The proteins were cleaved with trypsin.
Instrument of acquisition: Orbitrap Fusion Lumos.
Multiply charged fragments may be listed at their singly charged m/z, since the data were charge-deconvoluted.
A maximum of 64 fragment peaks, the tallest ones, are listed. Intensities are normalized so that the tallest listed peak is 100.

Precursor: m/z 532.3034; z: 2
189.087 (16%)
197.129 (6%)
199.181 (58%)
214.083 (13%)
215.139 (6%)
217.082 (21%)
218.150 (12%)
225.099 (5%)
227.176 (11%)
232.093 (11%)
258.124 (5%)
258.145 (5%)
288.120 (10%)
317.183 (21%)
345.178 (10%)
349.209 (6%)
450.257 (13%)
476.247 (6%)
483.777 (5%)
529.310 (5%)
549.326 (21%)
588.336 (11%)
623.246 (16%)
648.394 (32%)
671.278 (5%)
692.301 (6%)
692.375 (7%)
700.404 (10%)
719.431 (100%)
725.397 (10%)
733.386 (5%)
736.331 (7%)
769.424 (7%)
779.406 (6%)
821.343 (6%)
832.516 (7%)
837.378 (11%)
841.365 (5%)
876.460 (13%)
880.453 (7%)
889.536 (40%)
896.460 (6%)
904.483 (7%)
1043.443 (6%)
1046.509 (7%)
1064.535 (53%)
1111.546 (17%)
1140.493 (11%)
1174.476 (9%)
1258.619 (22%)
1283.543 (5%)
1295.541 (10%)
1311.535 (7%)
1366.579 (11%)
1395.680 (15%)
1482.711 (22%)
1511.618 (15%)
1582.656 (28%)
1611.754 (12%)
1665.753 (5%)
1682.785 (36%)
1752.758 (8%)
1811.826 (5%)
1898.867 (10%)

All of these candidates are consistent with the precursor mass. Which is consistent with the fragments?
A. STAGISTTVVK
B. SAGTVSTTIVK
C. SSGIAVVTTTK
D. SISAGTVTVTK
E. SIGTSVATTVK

The answer is C.

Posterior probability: 99%
Ions assigned: 214.083 b3-H2O+; 232.093 b3+; 258.145 internal-SGI; 317.183 a4+; 345.178 b4+; 349.209 y3+; 450.257 y4+; 549.326 y5+; 648.394 y6+; 719.431 y7+; 832.516 y8+; 889.536 y9+